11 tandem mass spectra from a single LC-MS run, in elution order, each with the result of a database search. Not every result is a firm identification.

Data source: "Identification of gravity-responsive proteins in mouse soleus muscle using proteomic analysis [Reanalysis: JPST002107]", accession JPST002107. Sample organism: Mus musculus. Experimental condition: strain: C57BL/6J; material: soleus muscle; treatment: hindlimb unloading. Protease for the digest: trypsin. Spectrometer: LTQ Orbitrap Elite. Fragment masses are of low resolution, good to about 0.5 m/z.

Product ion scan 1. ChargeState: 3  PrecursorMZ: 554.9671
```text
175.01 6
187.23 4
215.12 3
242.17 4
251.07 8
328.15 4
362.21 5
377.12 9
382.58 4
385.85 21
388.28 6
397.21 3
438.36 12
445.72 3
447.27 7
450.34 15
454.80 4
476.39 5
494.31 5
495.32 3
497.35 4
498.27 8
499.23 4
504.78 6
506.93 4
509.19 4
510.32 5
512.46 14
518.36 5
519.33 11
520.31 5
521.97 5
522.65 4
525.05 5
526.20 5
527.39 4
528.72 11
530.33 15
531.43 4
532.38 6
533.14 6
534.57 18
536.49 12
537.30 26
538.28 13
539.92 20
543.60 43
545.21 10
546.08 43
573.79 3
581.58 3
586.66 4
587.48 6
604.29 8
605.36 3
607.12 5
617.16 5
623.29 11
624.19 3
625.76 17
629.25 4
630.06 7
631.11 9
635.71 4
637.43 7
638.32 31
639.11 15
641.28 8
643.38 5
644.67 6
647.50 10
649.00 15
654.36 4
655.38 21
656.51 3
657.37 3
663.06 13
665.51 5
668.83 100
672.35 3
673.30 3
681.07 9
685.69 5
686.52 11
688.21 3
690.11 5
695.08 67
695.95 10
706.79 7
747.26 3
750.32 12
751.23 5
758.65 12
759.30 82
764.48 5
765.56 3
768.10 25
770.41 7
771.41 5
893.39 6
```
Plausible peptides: none found

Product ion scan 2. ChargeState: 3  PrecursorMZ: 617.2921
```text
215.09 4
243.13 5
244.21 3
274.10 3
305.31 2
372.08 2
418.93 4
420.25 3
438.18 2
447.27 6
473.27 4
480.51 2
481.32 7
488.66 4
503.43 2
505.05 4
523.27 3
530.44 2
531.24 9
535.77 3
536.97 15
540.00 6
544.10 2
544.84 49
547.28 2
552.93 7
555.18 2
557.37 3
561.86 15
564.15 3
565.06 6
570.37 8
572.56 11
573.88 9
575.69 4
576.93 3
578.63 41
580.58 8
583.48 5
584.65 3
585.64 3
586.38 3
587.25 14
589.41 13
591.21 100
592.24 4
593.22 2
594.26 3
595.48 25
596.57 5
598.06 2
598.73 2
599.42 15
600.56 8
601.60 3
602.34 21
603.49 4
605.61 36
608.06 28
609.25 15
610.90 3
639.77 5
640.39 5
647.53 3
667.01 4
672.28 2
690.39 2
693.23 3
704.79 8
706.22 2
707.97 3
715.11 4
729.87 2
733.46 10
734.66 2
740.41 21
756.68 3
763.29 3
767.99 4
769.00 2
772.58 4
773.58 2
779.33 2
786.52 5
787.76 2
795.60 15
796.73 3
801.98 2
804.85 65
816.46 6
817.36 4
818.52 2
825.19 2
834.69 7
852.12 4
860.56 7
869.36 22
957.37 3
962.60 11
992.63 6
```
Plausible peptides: none found

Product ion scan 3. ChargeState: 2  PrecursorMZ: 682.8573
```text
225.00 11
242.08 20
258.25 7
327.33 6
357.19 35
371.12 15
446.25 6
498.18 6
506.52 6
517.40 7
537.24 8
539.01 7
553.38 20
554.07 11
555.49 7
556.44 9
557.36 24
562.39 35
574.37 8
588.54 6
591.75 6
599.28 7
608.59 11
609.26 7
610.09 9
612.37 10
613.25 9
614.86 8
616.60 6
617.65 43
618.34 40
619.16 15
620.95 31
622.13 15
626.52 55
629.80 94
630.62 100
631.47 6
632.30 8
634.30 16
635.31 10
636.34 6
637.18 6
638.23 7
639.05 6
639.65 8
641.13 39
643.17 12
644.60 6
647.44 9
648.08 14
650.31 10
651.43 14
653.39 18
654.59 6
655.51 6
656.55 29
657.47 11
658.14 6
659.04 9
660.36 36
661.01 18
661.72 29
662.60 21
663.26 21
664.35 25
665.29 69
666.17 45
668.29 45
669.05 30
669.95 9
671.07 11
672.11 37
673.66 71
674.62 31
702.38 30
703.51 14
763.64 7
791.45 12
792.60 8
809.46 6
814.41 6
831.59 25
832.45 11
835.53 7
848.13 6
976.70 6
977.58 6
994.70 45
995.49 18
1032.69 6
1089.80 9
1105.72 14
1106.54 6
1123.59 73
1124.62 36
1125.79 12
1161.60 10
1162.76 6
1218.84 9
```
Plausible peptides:
1. IQEYEKQLE[Carbamidomethyl]K 60%
2. IQEYEKQLEK[Carbamidomethyl] 10%
3. anything else 30%
Same sequence; the site is what is uncertain.
Assignments, assuming the first: 446.25 = y(3) | 574.37 = y(4) | 702.38 = y(5) | 831.59 = y(6) | 994.70 = y(7) | 1123.59 = y(8) | 562.39 = y(8)²⁺ | 626.52 = y(9)²⁺ | 242.08 = b(2) | 371.12 = b(3) | 663.26 = b(5) | 791.45 = b(6) | 1032.69 = b(8) | 1218.84 = b(9) | 556.44 = y(4)-H2O | 557.36 = y(4)-NH3 | 814.41 = y(6)-NH3 | 976.70 = y(7)-H2O | 977.58 = y(7)-NH3 | 517.40 = b(4)-NH3 | 673.66 = precursor-H2O²⁺ | 703.51 = y(5) M+1 | 792.60 = b(6) M+1 | 832.45 = y(6) M+1 | 1124.62 = y(8) M+1

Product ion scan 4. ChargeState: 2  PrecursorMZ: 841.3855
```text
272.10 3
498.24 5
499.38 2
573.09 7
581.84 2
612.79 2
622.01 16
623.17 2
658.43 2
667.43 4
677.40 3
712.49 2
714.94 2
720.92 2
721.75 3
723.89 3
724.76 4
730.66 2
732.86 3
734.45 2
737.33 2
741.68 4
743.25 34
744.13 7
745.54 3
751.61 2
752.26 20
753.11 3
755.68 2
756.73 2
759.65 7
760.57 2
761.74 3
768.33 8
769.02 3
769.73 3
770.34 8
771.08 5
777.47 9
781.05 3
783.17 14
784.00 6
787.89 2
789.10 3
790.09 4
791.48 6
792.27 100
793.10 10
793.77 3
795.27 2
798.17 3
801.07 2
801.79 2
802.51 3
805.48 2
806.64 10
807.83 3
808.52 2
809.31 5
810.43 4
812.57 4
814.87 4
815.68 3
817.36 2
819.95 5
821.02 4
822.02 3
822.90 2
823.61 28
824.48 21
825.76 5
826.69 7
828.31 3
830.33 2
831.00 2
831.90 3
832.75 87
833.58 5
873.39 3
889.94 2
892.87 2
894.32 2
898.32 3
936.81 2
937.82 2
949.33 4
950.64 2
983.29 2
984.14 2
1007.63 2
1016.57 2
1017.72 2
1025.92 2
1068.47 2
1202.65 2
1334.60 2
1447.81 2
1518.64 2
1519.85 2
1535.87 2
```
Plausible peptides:
1. QAEEAEEQSNVNLAK and a sodium ion in place of a proton (+21.982 Da), position not fixed by the fragments 90%
Assignments: 658.43 = y(6) | 745.54 = y(7) | 873.39 = y(8) | 777.47 = y(14)²⁺ | 809.31 = b(7) | 792.27 = b(7)-NH3 | 1334.60 = b(12)-NH3 | 1518.64 = b(14)-NH3 | 832.75 = precursor-H2O²⁺ | 793.10 = b(7)-NH3 M+1

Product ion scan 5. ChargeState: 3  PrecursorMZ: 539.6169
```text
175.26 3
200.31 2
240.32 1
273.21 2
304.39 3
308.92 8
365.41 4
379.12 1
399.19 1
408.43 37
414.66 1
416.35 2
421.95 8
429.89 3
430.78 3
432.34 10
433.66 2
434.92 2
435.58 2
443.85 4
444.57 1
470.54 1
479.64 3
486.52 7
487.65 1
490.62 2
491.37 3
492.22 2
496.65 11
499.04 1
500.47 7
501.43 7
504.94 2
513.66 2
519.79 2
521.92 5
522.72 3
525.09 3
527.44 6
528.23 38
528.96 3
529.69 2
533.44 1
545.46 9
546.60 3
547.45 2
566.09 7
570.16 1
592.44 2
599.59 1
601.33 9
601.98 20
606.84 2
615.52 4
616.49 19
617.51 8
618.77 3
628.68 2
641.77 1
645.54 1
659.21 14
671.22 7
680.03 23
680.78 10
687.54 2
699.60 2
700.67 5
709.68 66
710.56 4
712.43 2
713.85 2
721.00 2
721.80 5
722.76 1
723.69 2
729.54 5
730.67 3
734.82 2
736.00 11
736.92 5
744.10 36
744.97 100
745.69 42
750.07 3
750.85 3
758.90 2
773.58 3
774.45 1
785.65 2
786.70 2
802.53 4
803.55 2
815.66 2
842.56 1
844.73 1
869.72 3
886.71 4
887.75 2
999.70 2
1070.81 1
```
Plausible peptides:
1. RVSGDGAQDLDRGLR selected as M+2 35%
2. anything else 65%
Assignments: 175.26 = y(1) | 501.43 = y(4) | 616.49 = y(5) | 729.54 = y(6) | 680.78 = y(13)²⁺ | 443.85 = b(9)²⁺ | 500.47 = b(10)²⁺ | 617.51 = y(5) M+1

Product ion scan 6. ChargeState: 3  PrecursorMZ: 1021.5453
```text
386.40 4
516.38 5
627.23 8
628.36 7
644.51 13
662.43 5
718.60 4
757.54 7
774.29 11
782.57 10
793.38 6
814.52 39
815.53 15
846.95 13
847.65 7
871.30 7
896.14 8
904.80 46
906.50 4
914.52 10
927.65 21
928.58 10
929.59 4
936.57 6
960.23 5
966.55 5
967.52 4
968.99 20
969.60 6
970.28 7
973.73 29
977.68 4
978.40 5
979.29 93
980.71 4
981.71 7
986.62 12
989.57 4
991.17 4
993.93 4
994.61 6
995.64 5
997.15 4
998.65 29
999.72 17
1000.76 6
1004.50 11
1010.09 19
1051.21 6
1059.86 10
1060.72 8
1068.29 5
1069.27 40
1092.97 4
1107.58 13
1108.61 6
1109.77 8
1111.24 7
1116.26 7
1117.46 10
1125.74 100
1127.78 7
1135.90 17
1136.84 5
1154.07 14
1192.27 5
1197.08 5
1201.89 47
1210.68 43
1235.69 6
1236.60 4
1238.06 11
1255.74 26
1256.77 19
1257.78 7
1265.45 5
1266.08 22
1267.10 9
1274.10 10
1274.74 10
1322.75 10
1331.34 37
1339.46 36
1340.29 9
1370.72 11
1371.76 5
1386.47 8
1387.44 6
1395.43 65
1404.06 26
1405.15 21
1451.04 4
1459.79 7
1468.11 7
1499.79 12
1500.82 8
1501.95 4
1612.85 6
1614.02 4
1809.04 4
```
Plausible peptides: unidentified

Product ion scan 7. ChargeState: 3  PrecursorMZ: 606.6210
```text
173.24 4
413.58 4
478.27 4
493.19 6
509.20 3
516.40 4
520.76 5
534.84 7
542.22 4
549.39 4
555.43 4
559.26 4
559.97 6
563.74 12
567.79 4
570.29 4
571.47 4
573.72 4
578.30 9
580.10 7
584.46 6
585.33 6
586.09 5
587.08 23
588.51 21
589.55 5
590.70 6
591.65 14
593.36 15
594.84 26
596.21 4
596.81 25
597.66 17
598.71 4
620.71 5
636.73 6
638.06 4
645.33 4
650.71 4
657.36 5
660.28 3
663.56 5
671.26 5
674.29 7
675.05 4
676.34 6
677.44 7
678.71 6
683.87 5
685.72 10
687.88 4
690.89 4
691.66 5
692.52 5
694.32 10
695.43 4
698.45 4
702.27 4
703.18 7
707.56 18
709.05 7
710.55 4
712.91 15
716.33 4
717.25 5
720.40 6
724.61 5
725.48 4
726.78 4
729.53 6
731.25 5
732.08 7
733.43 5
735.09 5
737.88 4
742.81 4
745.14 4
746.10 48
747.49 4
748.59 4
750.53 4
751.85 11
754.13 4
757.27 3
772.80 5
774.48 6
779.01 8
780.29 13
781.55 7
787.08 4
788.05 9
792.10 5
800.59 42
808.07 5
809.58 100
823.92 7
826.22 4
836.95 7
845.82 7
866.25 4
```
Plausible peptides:
1. SIDDLEDELYAQKLK and a calcium ion in place of two protons (+37.947 Da), position not fixed by the fragments 90%
Assignments: 750.53 = y(6) | 694.32 = y(11)²⁺ | 751.85 = y(12)²⁺ | 809.58 = y(13)²⁺ | 826.22 = b(7) | 780.29 = b(13)²⁺ | 800.59 = y(13)-H2O²⁺

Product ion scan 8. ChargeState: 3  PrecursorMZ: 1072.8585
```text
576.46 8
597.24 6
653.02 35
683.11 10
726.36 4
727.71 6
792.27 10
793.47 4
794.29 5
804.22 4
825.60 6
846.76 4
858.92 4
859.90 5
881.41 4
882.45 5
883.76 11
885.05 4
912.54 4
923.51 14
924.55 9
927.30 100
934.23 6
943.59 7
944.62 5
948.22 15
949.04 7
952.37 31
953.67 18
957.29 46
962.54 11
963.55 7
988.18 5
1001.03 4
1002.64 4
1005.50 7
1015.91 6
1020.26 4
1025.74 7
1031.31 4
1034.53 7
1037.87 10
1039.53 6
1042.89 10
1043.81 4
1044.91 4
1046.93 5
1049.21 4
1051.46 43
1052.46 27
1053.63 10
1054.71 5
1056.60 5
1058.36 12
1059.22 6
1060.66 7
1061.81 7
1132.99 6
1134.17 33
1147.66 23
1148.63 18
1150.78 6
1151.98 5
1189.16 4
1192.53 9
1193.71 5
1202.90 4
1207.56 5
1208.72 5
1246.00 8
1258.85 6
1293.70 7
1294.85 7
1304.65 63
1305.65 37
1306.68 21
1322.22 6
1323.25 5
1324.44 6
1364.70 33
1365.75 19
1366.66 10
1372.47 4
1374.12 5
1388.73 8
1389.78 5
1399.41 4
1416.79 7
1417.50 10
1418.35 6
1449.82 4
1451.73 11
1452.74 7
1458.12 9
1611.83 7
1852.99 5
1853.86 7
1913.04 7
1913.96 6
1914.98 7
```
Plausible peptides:
1. TP[Oxidation]GLSVRPVPLC[Carbamidomethyl]APGSC[Carbamidomethyl]FPGVVC[Carbamidomethyl]SETATGAR 70%
2. anything else 30%
Assignments: 792.27 = y(8) | 952.37 = y(9) | 1051.46 = y(10) | 1207.56 = y(12) | 1304.65 = y(13) | 653.02 = y(13)²⁺ | 1451.73 = y(14) | 726.36 = y(14)²⁺ | 1611.83 = y(15) | 927.30 = y(18)²⁺ | 962.54 = y(19)²⁺ | 1042.89 = y(20)²⁺ | 1147.66 = y(22)²⁺ | 1246.00 = y(24)²⁺ | 1416.79 = y(27)²⁺ | 923.51 = b(9) | 1293.70 = b(12) | 1364.70 = b(13) | 683.11 = b(13)²⁺ | 883.76 = b(17)²⁺ | 1913.04 = b(18) | 957.29 = b(18)²⁺ | 1005.50 = b(19)²⁺ | 1458.12 = b(28)²⁺ | 1002.64 = b(10)-H2O | 948.22 = b(18)-H2O²⁺ | 924.55 = b(9) M+1 | 1052.46 = y(10) M+1 | 1208.72 = y(12) M+1 | 1294.85 = b(12) M+1 | 1305.65 = y(13) M+1 | 1365.75 = b(13) M+1 | 1452.74 = y(14) M+1 | 1913.96 = b(18) M+1

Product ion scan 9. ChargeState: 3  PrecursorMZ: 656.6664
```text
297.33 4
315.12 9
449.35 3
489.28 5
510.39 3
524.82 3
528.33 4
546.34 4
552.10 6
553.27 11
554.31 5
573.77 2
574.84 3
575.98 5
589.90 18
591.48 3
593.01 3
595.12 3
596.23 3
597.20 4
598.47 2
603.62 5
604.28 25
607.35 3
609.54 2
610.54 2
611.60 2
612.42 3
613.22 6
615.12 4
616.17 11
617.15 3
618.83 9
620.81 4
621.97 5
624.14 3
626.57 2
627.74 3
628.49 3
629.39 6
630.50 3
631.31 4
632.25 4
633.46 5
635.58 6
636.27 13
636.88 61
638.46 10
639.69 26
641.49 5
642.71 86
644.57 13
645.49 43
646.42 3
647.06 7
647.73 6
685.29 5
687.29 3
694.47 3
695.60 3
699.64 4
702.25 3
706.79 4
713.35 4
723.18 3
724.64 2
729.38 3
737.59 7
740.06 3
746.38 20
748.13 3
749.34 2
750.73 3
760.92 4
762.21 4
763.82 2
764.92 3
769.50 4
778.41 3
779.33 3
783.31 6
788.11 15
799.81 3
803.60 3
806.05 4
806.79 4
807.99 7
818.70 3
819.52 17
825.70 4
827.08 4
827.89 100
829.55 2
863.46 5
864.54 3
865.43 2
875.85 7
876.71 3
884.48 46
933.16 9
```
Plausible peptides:
1. NSIYK[Carbamyl]LTGAIMHFGNMK 35%
2. anything else 65%
Assignments: 596.23 = y(5) | 604.28 = y(11)²⁺ | 746.38 = y(13)²⁺ | 827.89 = y(14)²⁺ | 589.90 = y(15)³⁺ | 315.12 = b(3) | 863.46 = b(7) | 553.27 = y(10)²⁺ or b(10)²⁺

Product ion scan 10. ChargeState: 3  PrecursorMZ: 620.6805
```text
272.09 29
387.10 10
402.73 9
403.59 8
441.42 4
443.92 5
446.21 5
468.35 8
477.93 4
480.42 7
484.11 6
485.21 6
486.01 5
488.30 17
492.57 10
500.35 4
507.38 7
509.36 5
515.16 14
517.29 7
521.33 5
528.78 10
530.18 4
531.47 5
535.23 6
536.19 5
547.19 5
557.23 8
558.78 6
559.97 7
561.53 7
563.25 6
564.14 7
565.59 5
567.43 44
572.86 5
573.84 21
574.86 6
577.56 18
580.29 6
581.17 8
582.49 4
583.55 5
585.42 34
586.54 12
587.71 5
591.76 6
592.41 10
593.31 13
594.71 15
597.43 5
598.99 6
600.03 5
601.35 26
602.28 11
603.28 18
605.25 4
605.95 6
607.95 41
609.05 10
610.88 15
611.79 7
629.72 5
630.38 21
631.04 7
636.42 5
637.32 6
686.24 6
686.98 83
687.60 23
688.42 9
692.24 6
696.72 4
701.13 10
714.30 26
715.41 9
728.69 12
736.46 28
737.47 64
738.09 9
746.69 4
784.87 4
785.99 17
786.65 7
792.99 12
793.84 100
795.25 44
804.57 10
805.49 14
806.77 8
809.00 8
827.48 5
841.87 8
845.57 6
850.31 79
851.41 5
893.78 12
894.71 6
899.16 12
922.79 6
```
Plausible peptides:
1. [Carbamidomethyl]-FKVPDFELLLLTDPR 40%
2. FKVPDFE[Carbamidomethyl]LLLLTDPR 20%
3. FKVPD[Carbamidomethyl]FELLLLTDPR 10%
4. anything else 30%
Same sequence; the site is what is uncertain.
Assignments, assuming the first: 272.09 = y(2) | 387.10 = y(3) | 488.30 = y(4) | 601.35 = y(5) | 714.30 = y(6) | 827.48 = y(7) | 573.84 = b(9)²⁺ | 630.38 = b(10)²⁺ | 686.98 = b(11)²⁺ | 737.47 = b(12)²⁺ | 795.25 = b(13)²⁺ | 602.28 = y(5) M+1 | 715.41 = y(6) M+1

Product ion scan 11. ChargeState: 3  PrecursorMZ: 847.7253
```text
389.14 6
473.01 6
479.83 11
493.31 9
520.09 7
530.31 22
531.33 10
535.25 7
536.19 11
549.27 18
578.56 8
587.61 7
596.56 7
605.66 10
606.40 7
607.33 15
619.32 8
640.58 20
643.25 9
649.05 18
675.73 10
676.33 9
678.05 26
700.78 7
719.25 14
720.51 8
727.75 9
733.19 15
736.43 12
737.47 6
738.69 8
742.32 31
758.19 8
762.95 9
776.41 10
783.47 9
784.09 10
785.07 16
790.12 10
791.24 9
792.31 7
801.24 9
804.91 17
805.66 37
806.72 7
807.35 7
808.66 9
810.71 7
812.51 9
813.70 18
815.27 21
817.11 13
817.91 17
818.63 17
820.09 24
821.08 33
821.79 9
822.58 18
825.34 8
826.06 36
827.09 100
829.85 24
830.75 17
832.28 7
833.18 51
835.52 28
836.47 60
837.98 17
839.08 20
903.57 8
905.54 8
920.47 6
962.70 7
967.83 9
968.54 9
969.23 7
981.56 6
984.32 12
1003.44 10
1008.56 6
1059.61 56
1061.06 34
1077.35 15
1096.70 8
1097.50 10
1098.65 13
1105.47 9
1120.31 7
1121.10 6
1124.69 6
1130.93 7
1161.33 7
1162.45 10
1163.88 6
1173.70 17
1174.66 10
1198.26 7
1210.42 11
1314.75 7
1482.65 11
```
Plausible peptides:
1. TIFTEEQLDNYQDC[Carbamidomethyl]TFFNKK 85%
2. anything else 15%
Explained intensity: 14% | Order not shown by the fragments: T1-N10, D13-F16, N18-K19
Assignments: 389.14 = y(3) | 536.19 = y(4) | 1059.61 = y(8) | 675.73 = y(10)²⁺ | 596.56 = b(10)²⁺ | 678.05 = b(11)²⁺ | 1482.65 = b(12) | 742.32 = b(12)²⁺ | 1003.44 = b(16)²⁺ | 1198.26 = b(19)²⁺ | 832.28 = b(7)-NH3 | 1077.35 = b(9) or b(17)²⁺